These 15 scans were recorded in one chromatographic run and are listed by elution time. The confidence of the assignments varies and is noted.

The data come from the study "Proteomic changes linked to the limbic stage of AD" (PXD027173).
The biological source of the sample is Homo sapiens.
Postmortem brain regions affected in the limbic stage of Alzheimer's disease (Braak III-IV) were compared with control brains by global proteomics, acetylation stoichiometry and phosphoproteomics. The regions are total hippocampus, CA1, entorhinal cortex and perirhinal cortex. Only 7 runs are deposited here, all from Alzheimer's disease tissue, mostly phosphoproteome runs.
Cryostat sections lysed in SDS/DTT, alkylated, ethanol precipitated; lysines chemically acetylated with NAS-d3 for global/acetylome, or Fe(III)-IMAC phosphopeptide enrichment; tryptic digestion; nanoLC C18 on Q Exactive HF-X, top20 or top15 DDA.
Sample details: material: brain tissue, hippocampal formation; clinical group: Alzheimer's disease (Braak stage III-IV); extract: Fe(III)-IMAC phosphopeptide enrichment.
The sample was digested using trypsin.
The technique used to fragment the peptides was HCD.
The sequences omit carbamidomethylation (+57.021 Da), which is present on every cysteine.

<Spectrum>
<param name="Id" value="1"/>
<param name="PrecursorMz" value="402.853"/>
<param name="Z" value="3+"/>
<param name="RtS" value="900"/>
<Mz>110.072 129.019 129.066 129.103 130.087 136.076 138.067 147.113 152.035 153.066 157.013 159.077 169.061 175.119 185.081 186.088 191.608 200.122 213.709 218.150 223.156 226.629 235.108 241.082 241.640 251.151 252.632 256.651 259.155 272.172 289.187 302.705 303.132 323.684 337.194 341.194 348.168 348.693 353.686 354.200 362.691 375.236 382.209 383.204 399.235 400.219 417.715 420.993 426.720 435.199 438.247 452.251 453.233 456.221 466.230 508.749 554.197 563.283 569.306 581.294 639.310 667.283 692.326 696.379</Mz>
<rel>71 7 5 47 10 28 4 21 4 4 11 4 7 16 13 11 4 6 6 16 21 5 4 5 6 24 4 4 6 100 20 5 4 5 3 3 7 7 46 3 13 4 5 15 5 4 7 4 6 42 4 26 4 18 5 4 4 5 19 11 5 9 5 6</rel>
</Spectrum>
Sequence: KTS(ph)TQEYAAK
Match probability: 50%
Runners-up: KT(ph)STQEYAAK, probability 25%; KTST(ph)QEYAAK, probability 20%
The peaks do not settle the modification site.
Explained peaks, assuming the first: 129.103 y1-H2O | 136.076 imm(Y) | 452.251 y4 | 147.113 y1 | 289.187 y3 | 218.150 y2 | 581.294 y5 | 130.087 y1-NH3 | 226.629 y4++ | 563.283 y5-H2O | 692.326 y6-NH3 | 400.219 b4-H3PO4

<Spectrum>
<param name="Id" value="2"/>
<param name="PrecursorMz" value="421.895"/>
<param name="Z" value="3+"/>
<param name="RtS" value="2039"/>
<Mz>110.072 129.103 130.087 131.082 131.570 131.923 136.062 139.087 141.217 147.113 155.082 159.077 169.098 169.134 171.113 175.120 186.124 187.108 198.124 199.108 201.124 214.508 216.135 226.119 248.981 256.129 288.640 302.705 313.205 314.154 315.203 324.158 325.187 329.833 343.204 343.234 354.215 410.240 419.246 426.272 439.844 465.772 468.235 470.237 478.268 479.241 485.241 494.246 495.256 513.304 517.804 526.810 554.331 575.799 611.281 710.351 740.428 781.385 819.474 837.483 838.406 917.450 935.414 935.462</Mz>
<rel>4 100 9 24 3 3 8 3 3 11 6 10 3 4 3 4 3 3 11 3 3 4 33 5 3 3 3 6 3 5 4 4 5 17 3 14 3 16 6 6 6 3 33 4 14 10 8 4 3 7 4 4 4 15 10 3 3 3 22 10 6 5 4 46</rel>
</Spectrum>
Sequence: ISKPGAVS(ph)TPVK
Match probability: 55%
Runners-up: ISKPGAVST(ph)PVK, probability 45%
The peaks do not settle the modification site.
Explained peaks, assuming the first: 129.103 y1-H2O | 935.462 y9 | 468.235 y9++ | 575.799 y11++ | 343.234 y3 | 147.113 y1 | 611.281 y5 | 837.483 y9-H3PO4 | 130.087 y1-NH3 | 513.304 y5-H3PO4 | 838.406 y8 | 419.246 y9-H3PO4++ | 426.272 b4 | 226.119 internal PGA | 325.187 internal PGAV | 917.450 y9-H2O | 554.331 b6 | 526.810 y11-H3PO4++ | 710.351 y6 | 354.215 internal KPGA | 201.124 b2 | 781.385 y7 | 740.428 y8-H3PO4

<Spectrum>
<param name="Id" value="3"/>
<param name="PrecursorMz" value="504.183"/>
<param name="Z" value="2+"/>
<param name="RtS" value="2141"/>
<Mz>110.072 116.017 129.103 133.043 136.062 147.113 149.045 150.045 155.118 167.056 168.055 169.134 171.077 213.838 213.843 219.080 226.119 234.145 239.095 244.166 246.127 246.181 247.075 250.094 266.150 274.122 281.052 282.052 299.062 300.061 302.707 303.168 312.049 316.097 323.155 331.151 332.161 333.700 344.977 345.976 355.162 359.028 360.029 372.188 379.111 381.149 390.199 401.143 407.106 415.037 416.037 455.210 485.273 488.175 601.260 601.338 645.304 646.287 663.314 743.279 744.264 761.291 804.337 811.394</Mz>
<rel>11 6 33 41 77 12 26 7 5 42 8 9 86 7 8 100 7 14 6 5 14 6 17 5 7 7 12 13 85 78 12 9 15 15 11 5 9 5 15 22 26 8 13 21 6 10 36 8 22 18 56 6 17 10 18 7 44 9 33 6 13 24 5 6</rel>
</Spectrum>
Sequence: DMCLSS(ph)SK
Match probability: 90%
Runners-up: DMCLSSS(ph)K, probability 5%
The peaks do not settle the modification site.
Explained peaks, assuming the first: 219.080 a2 | 133.043 imm(C(cam)) | 390.199 y4-H3PO4 | 129.103 y1-H2O | 663.314 y6-H3PO4 | 761.291 y6 | 407.106 b3 | 601.260 y5 | 247.075 b2 | 234.145 y2 | 744.264 y6-NH3 | 147.113 y1 | 381.149 y6++ | 488.175 y4 | 332.161 y6-H3PO4++ | 303.168 y3-H3PO4 | 401.143 y3 | 379.111 a3 | 743.279 y6-H2O

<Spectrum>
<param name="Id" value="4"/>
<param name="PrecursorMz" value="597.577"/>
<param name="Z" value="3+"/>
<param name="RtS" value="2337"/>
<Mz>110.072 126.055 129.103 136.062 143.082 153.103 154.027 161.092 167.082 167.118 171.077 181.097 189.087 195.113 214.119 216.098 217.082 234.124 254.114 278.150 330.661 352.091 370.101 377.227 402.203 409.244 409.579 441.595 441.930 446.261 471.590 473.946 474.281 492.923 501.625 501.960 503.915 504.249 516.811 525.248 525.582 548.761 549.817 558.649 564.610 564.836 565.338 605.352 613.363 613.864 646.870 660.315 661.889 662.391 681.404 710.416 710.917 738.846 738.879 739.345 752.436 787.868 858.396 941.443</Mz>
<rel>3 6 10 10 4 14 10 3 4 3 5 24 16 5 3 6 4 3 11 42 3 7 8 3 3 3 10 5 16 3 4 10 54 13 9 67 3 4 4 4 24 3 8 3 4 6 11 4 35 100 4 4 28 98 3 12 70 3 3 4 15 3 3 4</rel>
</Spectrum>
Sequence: SENSSTQS(ph)SPEMPTTK
Match probability: 25%
Runners-up: SENSSTQSS(ph)PEMPTTK, probability 20%; another sequence or form, probability 55%
The peaks do not settle the modification site.
Explained peaks, assuming the first: 189.087 a2 | 129.103 y1-H2O | 739.345 y14-H3PO4++ 13C | 217.082 b2 | 738.846 y14-H3PO4++ | 446.261 y4 | 402.203 y7++

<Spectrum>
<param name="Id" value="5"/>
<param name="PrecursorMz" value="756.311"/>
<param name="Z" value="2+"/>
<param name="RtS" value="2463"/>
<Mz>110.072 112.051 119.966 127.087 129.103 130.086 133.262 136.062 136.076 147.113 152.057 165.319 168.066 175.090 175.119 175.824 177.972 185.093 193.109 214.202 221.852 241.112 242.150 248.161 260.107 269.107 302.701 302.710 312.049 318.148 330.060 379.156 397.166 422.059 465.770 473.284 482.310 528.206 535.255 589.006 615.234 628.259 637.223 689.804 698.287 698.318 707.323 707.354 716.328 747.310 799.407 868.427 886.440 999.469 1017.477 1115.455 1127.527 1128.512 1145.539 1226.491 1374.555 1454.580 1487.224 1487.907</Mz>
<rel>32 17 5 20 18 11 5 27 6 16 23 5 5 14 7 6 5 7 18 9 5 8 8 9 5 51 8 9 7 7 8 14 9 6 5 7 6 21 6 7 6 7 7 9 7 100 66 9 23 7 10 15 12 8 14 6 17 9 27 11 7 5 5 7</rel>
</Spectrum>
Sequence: HMQMSS(ph)QEALNR
Match probability: 98%
Explained peaks: 707.323 precursor-H3PO4++ | 269.107 b2 | 110.072 imm(H) | 1145.539 y10-H3PO4 | 528.206 b4 | 379.156 b3-H2O | 1017.477 y9-H3PO4 | 886.440 y8-H3PO4 | 1226.491 y10-NH3 | 799.407 y7-H3PO4 | 397.166 b3 | 241.112 a2 | 747.310 precursor-H2O++ | 1374.555 y11 | 175.119 y1 | 473.284 y4 | 615.234 b5 | 1115.455 y9

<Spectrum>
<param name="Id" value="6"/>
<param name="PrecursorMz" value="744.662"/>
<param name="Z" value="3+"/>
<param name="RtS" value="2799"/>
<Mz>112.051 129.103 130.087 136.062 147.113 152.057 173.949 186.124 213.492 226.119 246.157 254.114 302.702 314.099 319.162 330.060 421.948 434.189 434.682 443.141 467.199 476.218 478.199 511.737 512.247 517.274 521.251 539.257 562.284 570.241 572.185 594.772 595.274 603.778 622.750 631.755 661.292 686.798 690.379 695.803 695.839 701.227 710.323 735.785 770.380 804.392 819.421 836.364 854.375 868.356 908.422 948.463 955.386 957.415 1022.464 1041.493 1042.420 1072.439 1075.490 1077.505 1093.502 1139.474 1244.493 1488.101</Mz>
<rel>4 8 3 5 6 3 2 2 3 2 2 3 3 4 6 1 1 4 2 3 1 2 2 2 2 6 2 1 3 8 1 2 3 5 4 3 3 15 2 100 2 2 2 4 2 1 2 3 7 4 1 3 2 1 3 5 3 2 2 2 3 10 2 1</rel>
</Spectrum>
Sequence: AGGGGAGGPGASGPAAPSSPSS(ph)PSSAR
Match probability: 75%
Runners-up: AGGGGAGGPGASGPAAPSSPS(ph)SPSSAR, probability 15%
The peaks do not settle the modification site.
Explained peaks, assuming the first: 1139.474 y11 | 570.241 y11++ | 854.375 b13 | 517.274 y5 | 1041.493 y11-H3PO4 | 868.356 y8 | 1093.502 b16 | 1042.420 y10 | 1022.464 b15 | 836.364 b13-H2O | 434.682 y8++ | 770.380 y8-H3PO4 | 710.323 b11 | 478.199 y9++ | 226.119 internal PGA | 1075.490 b16-H2O | 955.386 y9 | 521.251 y11-H3PO4++ | 246.157 y2 | 467.199 b8-H2O

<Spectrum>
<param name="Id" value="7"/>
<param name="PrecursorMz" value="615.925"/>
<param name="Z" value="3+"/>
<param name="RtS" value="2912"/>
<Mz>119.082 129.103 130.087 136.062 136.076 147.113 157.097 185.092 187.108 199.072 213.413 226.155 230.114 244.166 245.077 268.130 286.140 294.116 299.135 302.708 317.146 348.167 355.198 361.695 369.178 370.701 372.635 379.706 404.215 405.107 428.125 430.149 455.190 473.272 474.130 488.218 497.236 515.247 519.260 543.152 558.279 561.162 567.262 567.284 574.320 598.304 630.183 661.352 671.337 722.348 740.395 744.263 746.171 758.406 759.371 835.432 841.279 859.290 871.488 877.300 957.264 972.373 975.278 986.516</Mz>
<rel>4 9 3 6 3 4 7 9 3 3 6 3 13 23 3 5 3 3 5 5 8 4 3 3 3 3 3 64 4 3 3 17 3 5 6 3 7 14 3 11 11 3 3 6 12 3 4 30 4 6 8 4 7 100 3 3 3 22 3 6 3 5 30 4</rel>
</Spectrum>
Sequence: TQSSS(ph)CEDLPSTTQPK
Match probability: 60%
Runners-up: TQSS(ph)SCEDLPSTTQPK, probability 30%; TQS(ph)SSCEDLPSTTQPK, probability 10%
The peaks do not settle the modification site.
Explained peaks, assuming the first: 758.406 y7 | 379.706 y7++ | 975.278 b8 | 661.352 y6 | 244.166 y2 | 515.247 internal PSTTQ | 230.114 b2 | 574.320 y5 | 558.279 y10++ | 185.092 internal PS | 129.103 y1-H2O | 740.395 y7-H2O | 317.146 b3 | 157.097 internal PS-CO | 877.300 b8-H3PO4 | 268.130 internal PST-H2O | 473.272 y4 | 299.135 b3-H2O | 986.516 y9 | 147.113 y1 | 957.264 b8-H2O | 871.488 y8 | 370.701 y7-H2O++ | 245.077 internal ED | 226.155 y2-H2O | 286.140 internal PST | 355.198 y3-NH3 | 405.107 internal CED | 130.087 y1-NH3

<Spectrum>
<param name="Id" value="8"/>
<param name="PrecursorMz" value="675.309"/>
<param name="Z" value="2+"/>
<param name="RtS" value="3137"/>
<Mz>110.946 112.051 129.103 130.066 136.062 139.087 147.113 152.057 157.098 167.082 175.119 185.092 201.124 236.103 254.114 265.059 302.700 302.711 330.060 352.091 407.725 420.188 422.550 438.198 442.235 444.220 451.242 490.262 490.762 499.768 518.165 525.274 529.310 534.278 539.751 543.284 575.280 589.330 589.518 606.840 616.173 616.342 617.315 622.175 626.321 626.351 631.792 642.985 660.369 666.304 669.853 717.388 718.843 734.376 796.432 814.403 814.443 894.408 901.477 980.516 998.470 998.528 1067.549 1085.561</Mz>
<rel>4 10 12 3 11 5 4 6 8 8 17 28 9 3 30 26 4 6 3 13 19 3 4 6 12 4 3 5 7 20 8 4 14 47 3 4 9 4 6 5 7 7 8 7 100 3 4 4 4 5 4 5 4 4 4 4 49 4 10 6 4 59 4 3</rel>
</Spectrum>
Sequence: SPS(ph)PSPTSPGSLR
Match probability: 50%
Runners-up: S(ph)PSPSPTSPGSLR, probability 45%
The peaks do not settle the modification site.
Explained peaks, assuming the first: 626.321 precursor-H3PO4++ | 998.528 y10 | 814.443 y8 | 534.278 y11-H3PO4++ | 254.114 b3-H3PO4 | 185.092 b2 | 265.059 internal PS(ph) | 499.768 y10++ | 407.725 y8++ | 175.119 y1 | 529.310 y5 | 352.091 b3 | 442.235 y9-H2O++ | 901.477 y9 | 201.124 internal SL | 518.165 b5-H2O | 167.082 b2-H2O | 157.098 a2 | 616.342 y6 | 490.762 y10-H2O++ | 438.198 b5-H3PO4 | 980.516 y10-H2O | 717.388 y7 | 666.304 precursor-H2O++ | 631.792 y12++ | 1067.549 y11-H3PO4 | 796.432 y8-H2O | 451.242 y9++

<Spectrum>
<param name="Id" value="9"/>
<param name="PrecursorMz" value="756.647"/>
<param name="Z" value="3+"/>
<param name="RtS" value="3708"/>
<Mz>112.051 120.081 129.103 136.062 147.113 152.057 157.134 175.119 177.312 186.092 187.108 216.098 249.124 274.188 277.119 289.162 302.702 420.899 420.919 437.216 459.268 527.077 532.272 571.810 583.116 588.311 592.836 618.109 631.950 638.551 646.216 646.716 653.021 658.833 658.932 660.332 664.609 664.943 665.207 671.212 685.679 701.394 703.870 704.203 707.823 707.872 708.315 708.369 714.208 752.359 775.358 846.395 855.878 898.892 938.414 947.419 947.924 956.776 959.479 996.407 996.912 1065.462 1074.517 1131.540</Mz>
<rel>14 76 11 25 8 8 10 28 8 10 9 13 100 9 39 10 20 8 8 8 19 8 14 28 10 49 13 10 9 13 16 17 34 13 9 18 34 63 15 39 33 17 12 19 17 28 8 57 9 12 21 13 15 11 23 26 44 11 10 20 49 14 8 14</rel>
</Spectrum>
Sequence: FEPSS(ph)DEHQGGSNDIEGINR
Match probability: 55%
Runners-up: FEPS(ph)SDEHQGGSNDIEGINR, probability 30%
The peaks do not settle the modification site.
Explained peaks, assuming the first: 249.124 a2 | 120.081 imm(F) | 664.943 y18+++ 13C | 588.311 y5 | 947.924 y18-H3PO4++ 13C | 277.119 b2 | 664.609 y18+++ | 175.119 y1 | 947.419 y18-H3PO4++ | 996.407 y18++ | 459.268 y4 | 701.394 y6 | 1131.540 y11 | 898.892 y17-H3PO4++ | 289.162 y2 | 1074.517 y10

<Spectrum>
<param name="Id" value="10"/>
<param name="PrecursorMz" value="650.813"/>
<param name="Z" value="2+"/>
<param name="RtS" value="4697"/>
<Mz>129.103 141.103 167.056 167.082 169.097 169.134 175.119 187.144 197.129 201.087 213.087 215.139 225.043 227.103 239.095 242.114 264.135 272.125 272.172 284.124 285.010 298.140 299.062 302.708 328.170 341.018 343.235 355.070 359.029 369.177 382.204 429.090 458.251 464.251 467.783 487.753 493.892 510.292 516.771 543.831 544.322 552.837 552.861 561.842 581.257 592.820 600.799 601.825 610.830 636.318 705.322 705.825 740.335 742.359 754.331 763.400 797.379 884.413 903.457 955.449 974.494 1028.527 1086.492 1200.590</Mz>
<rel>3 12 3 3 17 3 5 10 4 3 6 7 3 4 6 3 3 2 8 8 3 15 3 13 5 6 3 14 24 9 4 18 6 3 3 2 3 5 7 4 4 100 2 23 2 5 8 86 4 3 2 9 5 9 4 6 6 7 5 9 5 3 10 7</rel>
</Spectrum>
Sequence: ITMASSLSS(ph)PVK
Match probability: 55%
Runners-up: ITMASSLS(ph)SPVK, probability 20%; ITMASS(ph)LSSPVK, probability 10%
The peaks do not settle the modification site.
Explained peaks, assuming the first: 601.825 precursor-H3PO4++ | 1086.492 y10 | 187.144 a2 | 955.449 y9 | 884.413 y8 | 215.139 b2 | 797.379 y7 | 328.170 b3-H2O | 197.129 b2-H2O | 343.235 y3 | 129.103 y1-H2O

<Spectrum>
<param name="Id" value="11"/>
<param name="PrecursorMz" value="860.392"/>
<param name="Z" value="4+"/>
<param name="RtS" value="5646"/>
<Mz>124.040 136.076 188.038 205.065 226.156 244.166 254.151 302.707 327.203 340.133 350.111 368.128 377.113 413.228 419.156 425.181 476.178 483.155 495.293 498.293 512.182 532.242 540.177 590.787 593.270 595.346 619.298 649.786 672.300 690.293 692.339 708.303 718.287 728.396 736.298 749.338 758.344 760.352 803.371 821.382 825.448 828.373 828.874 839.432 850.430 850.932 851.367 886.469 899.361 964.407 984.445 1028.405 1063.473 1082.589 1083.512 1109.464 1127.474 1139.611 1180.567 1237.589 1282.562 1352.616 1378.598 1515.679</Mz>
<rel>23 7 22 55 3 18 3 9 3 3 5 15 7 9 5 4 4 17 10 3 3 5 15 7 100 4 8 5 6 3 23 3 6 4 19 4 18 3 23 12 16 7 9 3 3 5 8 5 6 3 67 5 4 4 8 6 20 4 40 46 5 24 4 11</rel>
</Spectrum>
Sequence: VGIVEPS(ph)SATSGDSDDAAPSGSGTLSSTPPSASPAAK
Match probability: 15%
Runners-up: VGIVEPSS(ph)ATSGDSDDAAPSGSGTLSSTPPSASPAAK, probability 10%; VGIVEPSSATS(ph)GDSDDAAPSGSGTLSSTPPSASPAAK, probability 10%; VGIVEPSSATSGDS(ph)DDAAPSGSGTLSSTPPSASPAAK, probability 10%; another sequence or form, probability 55%
The peaks do not settle the modification site.
Explained peaks, assuming the first: 825.448 y9 | 413.228 y9++ | 850.932 y19++ 13C | 595.346 b6 | 728.396 y8 | 498.293 b5 | 850.430 y19++

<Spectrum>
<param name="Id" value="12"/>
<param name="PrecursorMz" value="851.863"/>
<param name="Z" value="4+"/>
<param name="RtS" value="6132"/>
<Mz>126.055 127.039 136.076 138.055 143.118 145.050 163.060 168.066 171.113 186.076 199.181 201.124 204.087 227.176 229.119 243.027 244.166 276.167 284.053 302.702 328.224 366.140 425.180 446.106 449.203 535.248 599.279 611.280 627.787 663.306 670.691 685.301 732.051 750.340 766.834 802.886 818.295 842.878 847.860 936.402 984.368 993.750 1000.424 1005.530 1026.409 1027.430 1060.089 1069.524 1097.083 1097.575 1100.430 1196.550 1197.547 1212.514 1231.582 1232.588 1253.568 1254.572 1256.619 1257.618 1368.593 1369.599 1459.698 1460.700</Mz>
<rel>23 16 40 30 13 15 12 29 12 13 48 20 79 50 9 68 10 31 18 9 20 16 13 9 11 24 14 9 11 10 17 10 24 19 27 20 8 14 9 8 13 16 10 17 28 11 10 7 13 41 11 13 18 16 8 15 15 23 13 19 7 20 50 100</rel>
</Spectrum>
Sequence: LLTPDEIKQS(ph)PDEFCHSDFEDASQGSDTR
Match probability: 90%
Explained peaks: 227.176 b2 | 199.181 a2 | 276.167 y2 | 1026.409 y26+++ | 535.248 y5 | 328.224 b3 | 750.340 y7 | 1212.514 y11 | 1100.430 y19++ | 663.306 y6 | 1060.089 y27+++ | 936.402 y9

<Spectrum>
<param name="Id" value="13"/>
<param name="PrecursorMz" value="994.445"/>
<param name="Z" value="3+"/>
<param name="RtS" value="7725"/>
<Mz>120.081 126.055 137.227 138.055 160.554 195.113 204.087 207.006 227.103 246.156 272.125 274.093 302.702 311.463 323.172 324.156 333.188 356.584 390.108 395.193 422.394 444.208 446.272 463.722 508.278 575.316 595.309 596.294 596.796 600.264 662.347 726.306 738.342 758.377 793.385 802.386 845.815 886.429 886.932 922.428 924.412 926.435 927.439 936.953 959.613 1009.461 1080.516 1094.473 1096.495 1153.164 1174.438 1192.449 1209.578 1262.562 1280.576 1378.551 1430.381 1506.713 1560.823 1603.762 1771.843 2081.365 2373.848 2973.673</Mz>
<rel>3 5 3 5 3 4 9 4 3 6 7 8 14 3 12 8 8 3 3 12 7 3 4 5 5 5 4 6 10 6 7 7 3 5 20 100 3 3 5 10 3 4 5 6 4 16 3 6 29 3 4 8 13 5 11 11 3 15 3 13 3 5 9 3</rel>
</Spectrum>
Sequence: AEAEAGAGS(ph)PTSTPAPPEALSSEMSELSAR
Match probability: 90%
Explained peaks: 802.386 y15++ | 1096.495 y10 | 793.385 y7 | 1009.461 y9 | 1506.713 y14 | 1603.762 y15 | 1209.578 y11 | 395.193 internal APPE | 1280.576 b15-H3PO4 | 1378.551 b15 | 922.428 y8 | 324.156 internal PPE | 1192.449 b13-H2O | 333.188 y3 | 662.347 y6 | 726.306 b9-H3PO4 | 272.125 b3 | 936.953 y18++ | 600.264 b7 | 246.156 y2 | 886.932 y17++ 13C | 575.316 y5 | 508.278 internal PPEAL | 195.113 internal PP | 446.272 y4 | 595.309 internal PPEALS | 924.412 b11-H3PO4 | 227.103 internal PE | 886.429 y17++ | 1771.843 y17

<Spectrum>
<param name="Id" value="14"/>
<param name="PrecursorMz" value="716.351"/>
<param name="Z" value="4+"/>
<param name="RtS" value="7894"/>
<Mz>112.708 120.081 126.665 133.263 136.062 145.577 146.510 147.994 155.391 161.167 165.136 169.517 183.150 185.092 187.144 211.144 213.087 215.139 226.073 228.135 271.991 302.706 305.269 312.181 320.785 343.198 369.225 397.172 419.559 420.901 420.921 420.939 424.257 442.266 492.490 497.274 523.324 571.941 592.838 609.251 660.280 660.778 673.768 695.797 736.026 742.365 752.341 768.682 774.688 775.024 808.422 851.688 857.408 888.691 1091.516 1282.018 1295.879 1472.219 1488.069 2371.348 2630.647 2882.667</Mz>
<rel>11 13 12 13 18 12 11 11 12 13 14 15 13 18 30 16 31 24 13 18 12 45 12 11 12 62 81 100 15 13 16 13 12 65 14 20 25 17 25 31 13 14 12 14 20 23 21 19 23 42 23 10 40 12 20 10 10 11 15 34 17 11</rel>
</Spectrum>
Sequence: TLQVVPPSDPDPLLAS(ph)WHGGTGTSPPR
Match probability: 40%
Runners-up: TLQVVPPSDPDPLLASWHGGTGTS(ph)PPR, probability 30%; TLQVVPPSDPDPLLASWHGGT(ph)GTSPPR, probability 10%; TLQVVPPSDPDPLLASWHGGTGT(ph)SPPR, probability 5%
The peaks do not settle the modification site.
Explained peaks, assuming the first: 397.172 internal PPSD | 369.225 y3 | 442.266 b4 | 343.198 b3 | 775.024 y22+++ 13C | 857.408 y16++ | 609.251 internal PPSDPD | 187.144 a2 | 523.324 b5-H2O | 215.139 b2 | 774.688 y22+++ | 808.422 y16-H3PO4++ | 752.341 y14++ | 571.941 y16+++ | 660.778 y12++ 13C | 695.797 y13++ | 660.280 y12++ | 424.257 b4-H2O

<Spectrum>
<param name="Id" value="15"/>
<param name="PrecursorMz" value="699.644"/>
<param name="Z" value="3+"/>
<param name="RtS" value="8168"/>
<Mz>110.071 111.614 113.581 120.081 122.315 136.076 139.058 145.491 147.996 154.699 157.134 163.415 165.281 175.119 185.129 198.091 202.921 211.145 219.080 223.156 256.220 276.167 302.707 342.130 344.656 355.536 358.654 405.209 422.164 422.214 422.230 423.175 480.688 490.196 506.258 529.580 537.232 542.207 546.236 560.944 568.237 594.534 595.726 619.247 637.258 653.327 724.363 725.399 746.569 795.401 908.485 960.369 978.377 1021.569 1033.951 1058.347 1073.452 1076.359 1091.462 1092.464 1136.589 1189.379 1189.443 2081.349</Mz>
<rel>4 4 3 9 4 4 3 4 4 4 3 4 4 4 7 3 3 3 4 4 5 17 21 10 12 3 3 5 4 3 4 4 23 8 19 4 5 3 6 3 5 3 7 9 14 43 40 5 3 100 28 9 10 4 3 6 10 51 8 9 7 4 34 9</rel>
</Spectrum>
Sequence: HIDDSS(ph)PEDLIAAFTETR
Match probability: 98%
Explained peaks: 795.401 y7 | 1076.359 b9 | 653.327 y5 | 724.363 y6 | 1189.443 b10 | 908.485 y8 | 506.258 y4 | 276.167 y2 | 637.258 b6-H3PO4 | 342.130 internal PED | 978.377 b9-H3PO4 | 1092.464 b10-H3PO4 13C | 120.081 imm(F) | 1091.462 b10-H3PO4 | 1136.589 y10 | 185.129 internal IA | 546.236 b10-H3PO4++ | 1058.347 b9-H2O | 568.237 b5 | 405.209 y3 | 223.156 a2 | 110.071 imm(H) | 175.119 y1 | 1021.569 y9 | 157.134 internal IA-CO